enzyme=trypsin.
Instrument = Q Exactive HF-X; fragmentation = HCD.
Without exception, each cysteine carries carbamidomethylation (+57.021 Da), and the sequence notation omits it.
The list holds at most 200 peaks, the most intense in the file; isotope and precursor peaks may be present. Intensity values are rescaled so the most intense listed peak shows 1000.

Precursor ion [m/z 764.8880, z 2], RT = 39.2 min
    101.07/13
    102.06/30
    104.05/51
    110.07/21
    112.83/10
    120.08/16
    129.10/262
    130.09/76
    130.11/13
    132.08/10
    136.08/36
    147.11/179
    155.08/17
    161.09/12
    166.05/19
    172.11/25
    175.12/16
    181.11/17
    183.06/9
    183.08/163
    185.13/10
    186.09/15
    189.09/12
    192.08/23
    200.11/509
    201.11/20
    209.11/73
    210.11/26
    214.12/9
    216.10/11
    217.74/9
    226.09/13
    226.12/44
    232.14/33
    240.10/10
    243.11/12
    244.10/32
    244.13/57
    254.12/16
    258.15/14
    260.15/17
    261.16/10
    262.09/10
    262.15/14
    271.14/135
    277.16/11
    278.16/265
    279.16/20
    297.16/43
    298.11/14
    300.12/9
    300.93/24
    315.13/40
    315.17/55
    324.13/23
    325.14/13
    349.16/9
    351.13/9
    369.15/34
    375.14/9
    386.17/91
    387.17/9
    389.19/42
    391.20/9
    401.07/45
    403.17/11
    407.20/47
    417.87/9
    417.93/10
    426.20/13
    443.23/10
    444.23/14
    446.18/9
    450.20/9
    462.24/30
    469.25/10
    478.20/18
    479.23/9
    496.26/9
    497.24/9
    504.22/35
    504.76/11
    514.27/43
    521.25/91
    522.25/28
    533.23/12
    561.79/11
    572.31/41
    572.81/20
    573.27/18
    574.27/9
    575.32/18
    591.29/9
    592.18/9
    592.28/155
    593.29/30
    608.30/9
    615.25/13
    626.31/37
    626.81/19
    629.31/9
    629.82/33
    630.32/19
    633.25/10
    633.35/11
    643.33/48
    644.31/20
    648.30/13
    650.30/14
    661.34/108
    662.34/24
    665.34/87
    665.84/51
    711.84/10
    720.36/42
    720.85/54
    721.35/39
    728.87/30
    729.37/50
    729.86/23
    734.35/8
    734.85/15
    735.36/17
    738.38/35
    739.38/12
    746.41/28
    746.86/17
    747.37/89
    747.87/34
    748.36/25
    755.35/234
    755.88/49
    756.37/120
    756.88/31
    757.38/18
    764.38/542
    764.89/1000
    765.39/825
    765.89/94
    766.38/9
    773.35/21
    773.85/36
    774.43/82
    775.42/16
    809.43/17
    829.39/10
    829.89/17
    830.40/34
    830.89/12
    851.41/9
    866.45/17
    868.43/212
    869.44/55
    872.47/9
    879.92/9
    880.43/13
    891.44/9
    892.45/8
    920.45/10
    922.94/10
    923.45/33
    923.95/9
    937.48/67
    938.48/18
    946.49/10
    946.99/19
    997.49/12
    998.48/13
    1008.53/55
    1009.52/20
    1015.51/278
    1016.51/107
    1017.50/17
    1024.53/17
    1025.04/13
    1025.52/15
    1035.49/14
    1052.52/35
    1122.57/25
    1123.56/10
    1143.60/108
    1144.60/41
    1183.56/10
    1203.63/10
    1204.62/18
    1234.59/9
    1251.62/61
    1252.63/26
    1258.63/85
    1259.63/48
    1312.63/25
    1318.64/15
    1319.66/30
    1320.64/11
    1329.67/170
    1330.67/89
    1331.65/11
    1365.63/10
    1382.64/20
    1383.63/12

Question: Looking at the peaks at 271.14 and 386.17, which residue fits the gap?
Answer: Taking the difference yields 115.03, in agreement with aspartate (D), residue mass 115.03.

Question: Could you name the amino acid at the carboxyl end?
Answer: It is lysine (K).

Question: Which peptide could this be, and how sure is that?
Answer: AQADKFLYANEMK
Estimated confidence: 99%

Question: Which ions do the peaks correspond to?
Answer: 101.07 [imm. Q], 102.06 [imm. E], 104.05 [imm. M], 120.08 [imm. F], 129.10 [y1-18], 130.09 [y1-17], 130.11 [y1-18 13C], 136.08 [imm. Y], 147.11 [y1], 172.11 [a2], 183.08 [b2-17], 186.09 [AN internal], 200.11 [b2], 201.11 [b2 13C], 216.10 [NE-28 internal], 226.09 [NE-18 internal], 244.10 [NE internal], 244.13 [DK internal], 254.12 [b3-17], 260.15 [y2-18], 261.16 [FL internal], 271.14 [b3], 277.16 [LY internal], 278.16 [y2], 279.16 [y2 13C], 315.13 [QAD internal], 315.17 [ADK internal], 349.16 [YAN internal], 369.15 [b4-17], 386.17 [b4], 387.17 [b4 13C], 389.19 [y3-18], 391.20 [DKF internal], 407.20 [y3], 426.20 [y7-17^2], 443.23 [QADK internal], 462.24 [ADKF internal], 469.25 [b8^2], 478.20 [YANE internal], 496.26 [b5-18], 497.24 [b5-17], 504.22 [y4-17], 504.76 [b9^2], 514.27 [b5], 521.25 [y4], 522.25 [y4 13C], 561.79 [b10^2], 572.31 [y9^2], 572.81 [y9^2 13C], 592.28 [y5], 593.29 [y5 13C], 626.31 [b11^2], 626.81 [b11^2 13C], 629.82 [y10^2], 630.32 [y10^2 13C], 643.33 [b6-18], 644.31 [b6-17], 661.34 [b6], 665.34 [y11^2], 665.84 [y11^2 13C], 720.36 [y12-18^2], 720.85 [y12-17^2], 721.35 [y12-17^2 13C], 729.37 [y12^2], 729.86 [y12^2 13C], 755.35 [y6], 755.88 [precursor-18^2], 756.37 [precursor-17^2], 764.89 [precursor^2], 765.39 [precursor^2 13C], 765.89 [precursor^2 13C2], 851.41 [y7-17], 868.43 [y7], 869.44 [y7 13C], 937.48 [b8], 938.48 [b8 13C], 997.49 [y8-18], 998.48 [y8-17], 1008.53 [b9], 1009.52 [b9 13C], 1015.51 [y8], 1016.51 [y8 13C], 1122.57 [b10], 1143.60 [y9], 1144.60 [y9 13C], 1234.59 [b11-17], 1251.62 [b11], 1252.63 [b11 13C], 1258.63 [y10], 1259.63 [y10 13C], 1329.67 [y11], 1330.67 [y11 13C], 1365.63 [b12-17]

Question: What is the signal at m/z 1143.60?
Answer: m/z 1143.60 is due to y9, that is, the last 9 residues (KFLYANEMK), charge 1+.

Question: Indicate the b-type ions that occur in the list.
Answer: b2, b3, b4, b5, b6, b8, b9, b10 and b11.

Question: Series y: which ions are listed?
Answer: y1, y2, y3, y4, y5, y6, y7, y8, y9, y10, y11 and y12.

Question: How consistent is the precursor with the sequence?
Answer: The theoretical value, m/z 764.8769, yields a relative error of +14.6 ppm.